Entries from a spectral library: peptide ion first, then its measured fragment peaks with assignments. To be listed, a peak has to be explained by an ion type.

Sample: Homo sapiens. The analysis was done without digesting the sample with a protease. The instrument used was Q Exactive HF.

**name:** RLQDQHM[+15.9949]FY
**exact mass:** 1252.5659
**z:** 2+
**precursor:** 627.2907
|m/z|Height|annotation|
|-----|-----|-----|
|110.072|3|H immonium|
|120.081|2|F immonium|
|136.076|1|Y immonium|
|329.151|3|y2|
|398.253|1|b3|
|412.189|1|y3-CH4SO|
|476.187|5|y3|
|513.280|17|b4|
|641.340|13|b5|
|724.281|1|y5-NH3|
|741.306|3|y5|
|750.404|13|a6|
|761.374|2|b6-NH3|
|778.399|53|b6|
|861.437|20|b7-CH4SO|
|908.408|2|b7-NH3|
|925.435|62|b7|
|1008.505|8|b8-CH4SO|
|1044.509|13|a8|
|1072.504|23|b8|
|1253.578|100|precursor|
Posterior probability: 0.99

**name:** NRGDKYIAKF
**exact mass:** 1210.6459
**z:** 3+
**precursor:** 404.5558
|m/z|Height|annotation|
|-----|-----|-----|
|120.081|90|F immonium|
|136.076|86|Y immonium|
|166.087|34|y1|
|254.125|12|b2-NH3|
|277.155|15|y2-NH3|
|286.152|11|b5(2+)|
|294.182|41|y2|
|365.219|46|y3|
|443.201|85|b4|
|478.304|30|y4|
|571.296|100|b5|
|641.368|14|y5|
|706.365|98|a6|
|716.350|62|b6-H2O|
|734.361|70|b6|
|819.449|43|a7|
|847.445|11|b7|
|890.486|40|a8|
|918.482|14|b8|
Posterior probability: 0.99

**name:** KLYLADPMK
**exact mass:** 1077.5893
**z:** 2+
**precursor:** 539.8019
|m/z|Height|annotation|
|-----|-----|-----|
|129.103|46|y1-H2O|
|130.087|3|y1-NH3|
|136.076|4|Y immonium|
|147.113|9|y1|
|201.106|3|internal PM-CO|
|224.176|2|b2-H2O|
|225.160|3|b2-NH3|
|229.101|3|internal PM|
|242.187|7|b2|
|249.160|2|internal LY-CO|
|277.156|3|internal LY|
|357.197|2|y3-H2O|
|375.207|63|y3|
|377.256|1|a3|
|387.240|2|b3-H2O|
|388.224|2|b3-NH3|
|390.240|1|internal LYL|
|405.251|3|b3|
|463.220|5|internal YLAD|
|490.234|5|y4|
|490.340|2|a4|
|518.335|4|b4|
|561.272|12|y5|
|589.373|3|b5|
|674.357|17|y6|
|676.405|2|a6|
|686.388|2|b6-H2O|
|687.374|3|b6-NH3|
|704.400|52|b6|
|801.454|2|b7|
|837.420|82|y7|
|932.494|11|b8|
|950.504|52|y8|
|1078.599|100|precursor|
Posterior probability: 0.99

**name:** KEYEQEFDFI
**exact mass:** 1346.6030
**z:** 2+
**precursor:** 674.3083
|m/z|Height|annotation|
|-----|-----|-----|
|101.071|6|Q immonium|
|120.081|94|F immonium|
|132.102|15|y1|
|136.076|20|Y immonium|
|235.108|10|internal FD-CO|
|240.135|5|b2-H2O|
|258.109|3|internal EQ|
|261.160|7|y2-H2O|
|263.103|12|internal FD|
|279.171|19|y2|
|293.114|7|internal EY|
|421.210|4|b3|
|550.253|8|b4|
|678.312|9|b5|
|807.355|23|b6|
|909.404|3|y7-H2O|
|954.424|12|b7|
|1052.433|6|b8-NH3|
|1069.450|100|b8|
|1216.519|21|b9|
Posterior probability: 0.99

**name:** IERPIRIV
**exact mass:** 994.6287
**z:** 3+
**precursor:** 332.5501
|m/z|Height|annotation|
|-----|-----|-----|
|286.152|4|internal ER|
|367.246|1|internal RPI|
|387.272|2|y3|
|478.279|1|b4-H2O|
|496.289|1|b4|
|500.357|2|y4|
|597.410|29|y5|
|736.485|4|y6-NH3|
|748.449|2|b6-NH3|
|753.511|21|y6|
|765.475|4|b6|
|864.543|9|y7-H2O|
|882.554|100|y7|
Posterior probability: 0.99